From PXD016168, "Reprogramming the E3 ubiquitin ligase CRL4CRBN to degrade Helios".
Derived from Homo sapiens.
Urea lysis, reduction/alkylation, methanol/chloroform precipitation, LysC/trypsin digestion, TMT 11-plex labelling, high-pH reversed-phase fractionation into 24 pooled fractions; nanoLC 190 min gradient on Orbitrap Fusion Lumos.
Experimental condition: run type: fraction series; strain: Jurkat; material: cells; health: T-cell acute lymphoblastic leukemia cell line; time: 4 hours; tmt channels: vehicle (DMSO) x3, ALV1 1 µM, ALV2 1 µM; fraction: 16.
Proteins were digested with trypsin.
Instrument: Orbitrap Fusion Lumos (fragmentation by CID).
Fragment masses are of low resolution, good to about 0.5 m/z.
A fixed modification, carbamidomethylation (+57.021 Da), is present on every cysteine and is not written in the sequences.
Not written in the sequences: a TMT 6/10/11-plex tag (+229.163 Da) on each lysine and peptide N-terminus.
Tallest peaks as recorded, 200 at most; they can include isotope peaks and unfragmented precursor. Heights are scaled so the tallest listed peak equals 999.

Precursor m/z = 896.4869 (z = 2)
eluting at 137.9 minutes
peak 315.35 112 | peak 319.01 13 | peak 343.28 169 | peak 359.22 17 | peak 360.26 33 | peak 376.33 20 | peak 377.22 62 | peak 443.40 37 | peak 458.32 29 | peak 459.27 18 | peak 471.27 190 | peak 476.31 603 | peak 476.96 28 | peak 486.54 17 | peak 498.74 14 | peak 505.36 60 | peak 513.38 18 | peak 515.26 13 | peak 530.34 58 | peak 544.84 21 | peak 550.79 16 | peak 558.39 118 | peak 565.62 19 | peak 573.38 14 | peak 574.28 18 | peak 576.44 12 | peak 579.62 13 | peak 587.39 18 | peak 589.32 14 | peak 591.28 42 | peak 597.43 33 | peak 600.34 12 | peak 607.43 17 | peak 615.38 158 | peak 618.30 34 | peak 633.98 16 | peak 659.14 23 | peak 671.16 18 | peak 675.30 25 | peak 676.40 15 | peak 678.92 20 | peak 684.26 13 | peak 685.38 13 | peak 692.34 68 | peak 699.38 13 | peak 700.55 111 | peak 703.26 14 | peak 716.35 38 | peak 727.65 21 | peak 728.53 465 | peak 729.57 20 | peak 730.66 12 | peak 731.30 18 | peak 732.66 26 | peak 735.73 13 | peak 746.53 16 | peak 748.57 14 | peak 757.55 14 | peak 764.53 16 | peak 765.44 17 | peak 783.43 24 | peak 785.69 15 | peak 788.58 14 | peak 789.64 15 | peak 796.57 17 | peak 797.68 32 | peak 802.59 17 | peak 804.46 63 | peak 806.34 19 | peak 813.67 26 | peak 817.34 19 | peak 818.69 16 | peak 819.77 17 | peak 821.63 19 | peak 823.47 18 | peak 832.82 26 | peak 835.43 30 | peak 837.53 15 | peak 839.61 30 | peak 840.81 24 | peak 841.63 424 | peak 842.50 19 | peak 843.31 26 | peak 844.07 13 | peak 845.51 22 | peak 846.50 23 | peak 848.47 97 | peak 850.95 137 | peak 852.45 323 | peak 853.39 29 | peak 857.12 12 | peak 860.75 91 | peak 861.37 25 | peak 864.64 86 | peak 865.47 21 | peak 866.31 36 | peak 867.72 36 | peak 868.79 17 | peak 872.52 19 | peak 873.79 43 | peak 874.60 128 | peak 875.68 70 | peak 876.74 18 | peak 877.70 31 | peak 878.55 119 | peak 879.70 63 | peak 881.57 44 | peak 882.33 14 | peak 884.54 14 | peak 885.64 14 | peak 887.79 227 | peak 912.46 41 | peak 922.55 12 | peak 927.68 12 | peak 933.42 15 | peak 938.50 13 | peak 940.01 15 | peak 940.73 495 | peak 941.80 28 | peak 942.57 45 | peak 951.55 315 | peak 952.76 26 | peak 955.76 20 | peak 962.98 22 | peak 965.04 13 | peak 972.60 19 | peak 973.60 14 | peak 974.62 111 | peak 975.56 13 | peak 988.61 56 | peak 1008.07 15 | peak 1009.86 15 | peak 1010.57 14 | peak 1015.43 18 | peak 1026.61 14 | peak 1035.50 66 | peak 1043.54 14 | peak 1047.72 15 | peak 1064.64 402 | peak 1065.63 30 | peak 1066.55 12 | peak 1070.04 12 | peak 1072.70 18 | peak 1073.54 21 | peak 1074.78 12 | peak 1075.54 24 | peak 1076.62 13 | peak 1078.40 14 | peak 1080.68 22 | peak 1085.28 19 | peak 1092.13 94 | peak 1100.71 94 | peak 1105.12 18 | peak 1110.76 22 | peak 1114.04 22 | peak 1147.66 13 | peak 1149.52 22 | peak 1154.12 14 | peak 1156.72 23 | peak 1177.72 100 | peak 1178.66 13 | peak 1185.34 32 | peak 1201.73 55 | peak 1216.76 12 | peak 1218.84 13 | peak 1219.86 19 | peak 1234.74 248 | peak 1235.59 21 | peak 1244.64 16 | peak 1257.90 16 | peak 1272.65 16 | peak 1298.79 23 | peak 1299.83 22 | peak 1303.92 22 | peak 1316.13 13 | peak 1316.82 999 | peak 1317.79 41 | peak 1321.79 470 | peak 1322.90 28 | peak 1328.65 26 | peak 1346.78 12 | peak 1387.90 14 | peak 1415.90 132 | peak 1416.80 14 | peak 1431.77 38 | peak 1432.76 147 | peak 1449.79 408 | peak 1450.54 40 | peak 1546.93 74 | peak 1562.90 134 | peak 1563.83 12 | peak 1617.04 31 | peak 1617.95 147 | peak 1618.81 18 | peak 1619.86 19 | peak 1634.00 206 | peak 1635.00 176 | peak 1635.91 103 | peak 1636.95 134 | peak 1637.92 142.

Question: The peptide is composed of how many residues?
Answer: Residue count: 14.

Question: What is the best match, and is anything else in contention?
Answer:
1) LQSGILVCTDVMAR - firm

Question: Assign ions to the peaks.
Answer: 377.22 = y3, 476.31 = y4, 591.28 = y5, 692.34 = y6, 852.45 = y7, 951.55 = y8, 1064.64 = y9, 1177.72 = y10, 1234.74 = y11, 1321.79 = y12, 1449.79 = y13, 343.28 = b1, 471.27 = b2, 558.39 = b3, 615.38 = b4, 728.53 = b5, 841.63 = b6, 940.73 = b7, 1100.71 = b8, 1201.73 = b9, 1316.82 = b10, 1415.90 = b11, 1546.93 = b12, 1617.95 = b13, 360.26 = y3-NH3, 458.32 = y4-H2O, 835.43 = y7-NH3, 1431.77 = y13-H2O, 1432.76 = y13-NH3, 597.43 = b4-H2O, 1298.79 = b10-H2O, 315.35 = a1, 443.40 = a2, 530.34 = a3, 700.55 = a5, 813.67 = a6, 887.79 = parent-H2O 2+, 729.57 = b5 isotope, 842.50 = b6 isotope, 853.39 = y7 isotope, 941.80 = b7 isotope, 1065.63 = y9 isotope, 1178.66 = y10 isotope, 1235.59 = y11 isotope, 1317.79 = b10 isotope, 1322.90 = y12 isotope, 1416.80 = b11 isotope, 1618.81 = b13 isotope

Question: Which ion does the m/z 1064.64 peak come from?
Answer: That peak, m/z 1064.64, is y9: the last 9 residues (LVCTDVMAR), charge 1+.

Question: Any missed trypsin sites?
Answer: Zero.